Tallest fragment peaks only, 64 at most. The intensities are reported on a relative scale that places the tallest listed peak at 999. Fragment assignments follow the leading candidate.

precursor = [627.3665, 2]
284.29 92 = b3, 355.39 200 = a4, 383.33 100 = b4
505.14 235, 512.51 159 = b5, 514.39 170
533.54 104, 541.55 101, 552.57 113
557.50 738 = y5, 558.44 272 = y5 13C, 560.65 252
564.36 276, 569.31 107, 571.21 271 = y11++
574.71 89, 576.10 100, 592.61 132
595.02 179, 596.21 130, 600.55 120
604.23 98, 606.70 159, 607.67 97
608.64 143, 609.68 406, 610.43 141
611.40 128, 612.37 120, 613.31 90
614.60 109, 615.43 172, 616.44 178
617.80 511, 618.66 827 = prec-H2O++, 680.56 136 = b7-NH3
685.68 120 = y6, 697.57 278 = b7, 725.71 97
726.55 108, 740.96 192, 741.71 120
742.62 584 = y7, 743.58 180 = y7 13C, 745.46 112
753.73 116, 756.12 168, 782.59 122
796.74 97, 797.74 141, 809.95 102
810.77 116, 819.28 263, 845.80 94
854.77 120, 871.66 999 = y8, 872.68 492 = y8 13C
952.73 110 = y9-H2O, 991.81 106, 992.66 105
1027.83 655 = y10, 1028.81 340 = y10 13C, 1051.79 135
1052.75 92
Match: LIGVEGQPTAIR (99%)
Mods: none
Formula: C55H96N16O17
Monoisotopic mass: 1252.7139 Da
Matched intensity: 49%
Bond coverage: 7 of 11
Organism: Selaginella moellendorffii
Precursor neutral mass: 1252.718 Da
Residues whose order the peaks leave open: P8-R12

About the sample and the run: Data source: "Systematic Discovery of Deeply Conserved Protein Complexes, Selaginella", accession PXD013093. Organism(s): Selaginella moellendorffii. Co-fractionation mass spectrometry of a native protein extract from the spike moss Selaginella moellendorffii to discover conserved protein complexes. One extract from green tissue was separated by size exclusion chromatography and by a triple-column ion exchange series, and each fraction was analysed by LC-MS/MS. Conditions of this sample: run type: fraction series; material: green tissue; extract: native protein extract, size exclusion chromatography; fraction: SEC fraction 20. Proteins were digested with trypsin. The data come from Orbitrap Fusion Lumos. MS2 resolution: low (0.5 m/z tolerance).